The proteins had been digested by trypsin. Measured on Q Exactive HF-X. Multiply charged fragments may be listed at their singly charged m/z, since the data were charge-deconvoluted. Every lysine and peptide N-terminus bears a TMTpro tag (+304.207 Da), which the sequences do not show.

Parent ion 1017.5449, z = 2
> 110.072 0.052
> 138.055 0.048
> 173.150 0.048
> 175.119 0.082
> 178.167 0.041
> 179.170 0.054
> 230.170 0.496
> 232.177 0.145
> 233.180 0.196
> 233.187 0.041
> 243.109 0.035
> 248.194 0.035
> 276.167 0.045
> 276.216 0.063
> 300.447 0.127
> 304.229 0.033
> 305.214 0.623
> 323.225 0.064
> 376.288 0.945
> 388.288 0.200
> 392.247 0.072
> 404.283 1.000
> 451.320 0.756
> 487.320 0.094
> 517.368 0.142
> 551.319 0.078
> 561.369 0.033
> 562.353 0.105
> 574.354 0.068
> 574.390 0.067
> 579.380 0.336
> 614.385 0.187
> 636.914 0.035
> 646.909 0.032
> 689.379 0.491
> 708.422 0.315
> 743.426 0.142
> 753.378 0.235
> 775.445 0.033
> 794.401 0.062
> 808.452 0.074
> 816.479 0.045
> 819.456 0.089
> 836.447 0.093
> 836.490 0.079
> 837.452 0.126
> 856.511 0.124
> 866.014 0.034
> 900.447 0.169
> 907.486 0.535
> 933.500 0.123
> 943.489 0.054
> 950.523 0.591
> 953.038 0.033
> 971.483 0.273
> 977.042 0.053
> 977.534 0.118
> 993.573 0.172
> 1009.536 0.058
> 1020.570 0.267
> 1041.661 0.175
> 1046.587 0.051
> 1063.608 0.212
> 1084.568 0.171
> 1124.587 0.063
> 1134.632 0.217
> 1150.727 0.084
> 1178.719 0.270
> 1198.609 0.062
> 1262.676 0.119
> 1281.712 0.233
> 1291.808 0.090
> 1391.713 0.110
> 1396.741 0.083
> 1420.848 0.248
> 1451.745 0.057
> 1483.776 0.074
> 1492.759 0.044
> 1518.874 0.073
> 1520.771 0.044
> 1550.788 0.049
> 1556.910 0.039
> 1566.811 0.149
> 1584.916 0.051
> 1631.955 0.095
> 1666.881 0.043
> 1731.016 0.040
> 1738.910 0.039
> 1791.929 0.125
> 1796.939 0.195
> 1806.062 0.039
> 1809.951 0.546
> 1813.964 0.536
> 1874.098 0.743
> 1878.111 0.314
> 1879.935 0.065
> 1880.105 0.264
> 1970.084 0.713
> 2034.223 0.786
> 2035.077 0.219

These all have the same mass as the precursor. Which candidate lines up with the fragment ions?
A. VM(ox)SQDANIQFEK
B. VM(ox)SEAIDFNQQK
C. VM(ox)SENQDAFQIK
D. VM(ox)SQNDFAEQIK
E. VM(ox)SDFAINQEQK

E, namely VM(ox)SDFAINQEQK. Matched b and y ions per candidate: 5 for A, 6 for B, 5 for C, 5 for D and 15 for E.

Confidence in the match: almost certain
Peak labels: [(451.320, "y(1)"), (579.380, "y(2)"), (708.422, "y(3)"), (950.523, "y(5)"), (1063.608, "y(6)"), (1281.712, "y(8)"), (1396.741, "y(9)"), (1483.776, "y(10)"), (404.283, "b(1)"), (551.319, "b(2)"), (753.378, "b(4)"), (900.447, "b(5)"), (971.483, "b(6)"), (1084.568, "b(7)"), (1198.609, "b(8)"), (561.369, "y(2)-H2O"), (562.353, "y(2)-NH3"), (819.456, "y(4)-NH3"), (933.500, "y(5)-NH3"), (1046.587, "y(6)-NH3"), (1566.811, "y(11)-CH4SO"), (487.320, "b(2)-CH4SO"), (574.354, "b(3)-CH4SO"), (689.379, "b(4)-CH4SO"), (836.447, "b(5)-CH4SO"), (907.486, "b(6)-CH4SO"), (1020.570, "b(7)-CH4SO"), (1262.676, "b(9)-CH4SO"), (1391.713, "b(10)-CH4SO"), (376.288, "a(1)"), (943.489, "a(6)"), (305.214, "whole tag")]